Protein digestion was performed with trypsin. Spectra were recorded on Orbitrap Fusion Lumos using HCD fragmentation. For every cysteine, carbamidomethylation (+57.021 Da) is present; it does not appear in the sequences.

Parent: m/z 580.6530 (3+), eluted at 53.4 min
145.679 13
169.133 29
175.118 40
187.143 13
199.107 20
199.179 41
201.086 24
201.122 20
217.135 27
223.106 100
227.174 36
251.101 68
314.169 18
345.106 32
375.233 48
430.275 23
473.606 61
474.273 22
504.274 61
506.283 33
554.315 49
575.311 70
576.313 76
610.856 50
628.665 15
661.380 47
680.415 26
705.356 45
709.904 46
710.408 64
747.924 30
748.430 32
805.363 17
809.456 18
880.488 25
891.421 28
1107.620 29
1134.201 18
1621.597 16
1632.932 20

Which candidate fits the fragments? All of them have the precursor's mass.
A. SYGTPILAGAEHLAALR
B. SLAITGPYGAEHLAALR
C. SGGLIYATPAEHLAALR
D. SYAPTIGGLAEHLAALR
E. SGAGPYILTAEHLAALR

D, that is, SYAPTIGGLAEHLAALR. Matched b and y ions stand at 6 for A, 6 for B, 6 for C, 11 for D and 5 for E.

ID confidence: near certain, 99%
Annotation: 175.118: y1, 223.106: a2, 251.101: b2, 314.169: int LAE, 430.275: y4, 473.606: y14+++, 554.315: y11++, 610.856: y12++, 661.380: y13++, 680.415: y6, 709.904: y14++, 710.408: y14++ 13C, 809.456: y7, 880.488: y8, 1107.620: y11